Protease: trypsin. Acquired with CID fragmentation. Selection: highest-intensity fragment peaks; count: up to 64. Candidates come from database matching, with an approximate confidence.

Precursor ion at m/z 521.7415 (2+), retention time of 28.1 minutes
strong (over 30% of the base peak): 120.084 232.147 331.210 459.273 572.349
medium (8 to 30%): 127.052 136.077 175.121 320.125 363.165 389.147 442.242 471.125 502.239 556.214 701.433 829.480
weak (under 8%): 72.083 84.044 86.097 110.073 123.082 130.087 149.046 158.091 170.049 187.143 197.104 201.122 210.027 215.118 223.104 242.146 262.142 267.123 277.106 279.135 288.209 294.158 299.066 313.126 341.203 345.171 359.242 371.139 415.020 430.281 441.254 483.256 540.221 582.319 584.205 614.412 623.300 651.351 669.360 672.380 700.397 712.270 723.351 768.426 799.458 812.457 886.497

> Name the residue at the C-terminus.
Arginine, written R.

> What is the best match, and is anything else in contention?
GDFC[+47.9847]IQVGR, 90%

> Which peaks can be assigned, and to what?
immonium V (72.083), immonium Q-NH3 (84.044), immonium L/I (86.097), immonium F (120.084), y1-NH3 (158.091), y1 (175.121), y2-NH3 (215.118), b3 (320.125), y3 (331.210), y4-NH3 (442.242), y4 (459.273), b4 (471.125), int. FC[+47.9847]IQ (540.221), a5 (556.214), y5 (572.349), b5 (584.205), b6 (712.270), y6 (723.351)

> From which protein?
Putative nucleoside diphosphate kinase (NME2P1, O60361), residues 91 to 99; the same sequence is also encoded elsewhere (other genes: 2).

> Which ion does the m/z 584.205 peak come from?
For m/z 584.205, the assignment is b5: the first 5 residues (GDFCI), charge 1+.

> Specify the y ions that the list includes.
y1, y3, y4, y5 and y6.

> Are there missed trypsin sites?
No, none.